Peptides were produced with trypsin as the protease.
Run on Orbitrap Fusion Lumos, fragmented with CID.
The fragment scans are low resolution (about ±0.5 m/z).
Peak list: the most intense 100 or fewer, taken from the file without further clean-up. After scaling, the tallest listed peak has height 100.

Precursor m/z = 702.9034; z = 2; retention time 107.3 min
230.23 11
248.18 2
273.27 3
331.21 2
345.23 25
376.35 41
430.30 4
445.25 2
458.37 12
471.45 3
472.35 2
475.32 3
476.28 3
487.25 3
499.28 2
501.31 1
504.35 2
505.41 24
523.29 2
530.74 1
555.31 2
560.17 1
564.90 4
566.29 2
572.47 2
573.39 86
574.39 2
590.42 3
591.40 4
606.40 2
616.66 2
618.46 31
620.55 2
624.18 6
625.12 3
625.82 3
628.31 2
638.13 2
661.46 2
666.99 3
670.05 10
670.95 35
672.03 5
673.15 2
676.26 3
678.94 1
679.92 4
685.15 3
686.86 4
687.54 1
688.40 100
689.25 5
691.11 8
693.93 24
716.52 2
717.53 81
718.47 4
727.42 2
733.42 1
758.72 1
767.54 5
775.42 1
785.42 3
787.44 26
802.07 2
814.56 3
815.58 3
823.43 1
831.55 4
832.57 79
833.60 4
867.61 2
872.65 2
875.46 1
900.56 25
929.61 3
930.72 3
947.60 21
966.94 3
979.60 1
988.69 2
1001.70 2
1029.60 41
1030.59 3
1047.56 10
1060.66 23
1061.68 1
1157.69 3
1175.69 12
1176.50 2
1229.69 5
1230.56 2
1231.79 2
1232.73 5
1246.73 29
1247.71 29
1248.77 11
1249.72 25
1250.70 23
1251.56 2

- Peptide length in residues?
  It contains 8 residues.

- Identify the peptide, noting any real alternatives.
  (+229.16)-DLDDVLEK(+229.16)
Conf.: secure

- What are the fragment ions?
  b1 345.23; y1 376.35; a2 430.30; b2 458.37; y2 505.41; b3 573.39; b3 isotope 574.39; y3 618.46; b4 688.40; b4 isotope 689.25; prec-H2O 2+ 693.93; y4 717.53; y4 isotope 718.47; b5 787.44; y5-H2O 814.56; y5-NH3 815.58; y5 832.57; y5 isotope 833.60; a6 872.65; b6 900.56; y6-H2O 929.61; y6 947.60; b7 1029.60; b7 isotope 1030.59; y7 1060.66; y7 isotope 1061.68

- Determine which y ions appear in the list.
  y1, y2, y3, y4, y5, y6 and y7.

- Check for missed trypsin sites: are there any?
  No.